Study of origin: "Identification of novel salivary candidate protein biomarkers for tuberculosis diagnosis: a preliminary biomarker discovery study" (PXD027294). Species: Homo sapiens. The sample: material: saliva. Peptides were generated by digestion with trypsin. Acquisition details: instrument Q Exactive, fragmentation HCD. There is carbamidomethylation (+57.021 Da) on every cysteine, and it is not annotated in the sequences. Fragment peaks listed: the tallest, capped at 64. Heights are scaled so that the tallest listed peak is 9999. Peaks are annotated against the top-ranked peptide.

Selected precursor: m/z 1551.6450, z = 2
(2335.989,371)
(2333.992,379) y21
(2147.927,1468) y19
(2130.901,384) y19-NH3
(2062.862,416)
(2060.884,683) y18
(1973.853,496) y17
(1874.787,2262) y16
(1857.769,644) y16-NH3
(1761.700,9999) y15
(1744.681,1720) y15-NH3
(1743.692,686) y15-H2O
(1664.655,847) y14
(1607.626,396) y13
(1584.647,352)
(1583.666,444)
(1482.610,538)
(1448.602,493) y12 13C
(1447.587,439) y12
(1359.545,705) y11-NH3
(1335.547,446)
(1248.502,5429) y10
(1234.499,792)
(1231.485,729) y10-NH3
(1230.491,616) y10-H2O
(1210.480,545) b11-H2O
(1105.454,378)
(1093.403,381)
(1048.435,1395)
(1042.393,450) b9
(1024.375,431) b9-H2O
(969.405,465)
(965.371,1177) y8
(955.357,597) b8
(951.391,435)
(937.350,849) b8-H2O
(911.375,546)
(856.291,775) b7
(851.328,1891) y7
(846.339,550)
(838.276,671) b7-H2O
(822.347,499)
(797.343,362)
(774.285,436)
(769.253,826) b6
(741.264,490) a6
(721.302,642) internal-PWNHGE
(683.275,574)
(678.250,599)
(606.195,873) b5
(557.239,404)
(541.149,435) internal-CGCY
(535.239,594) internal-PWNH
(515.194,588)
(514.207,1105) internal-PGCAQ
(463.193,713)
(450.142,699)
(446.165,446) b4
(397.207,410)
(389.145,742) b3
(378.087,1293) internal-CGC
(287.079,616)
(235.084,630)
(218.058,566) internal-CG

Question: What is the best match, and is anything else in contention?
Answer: DLCGCYSVSSVLPGCAQPWNHGETFTC (99%)

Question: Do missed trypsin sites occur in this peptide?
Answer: Zero.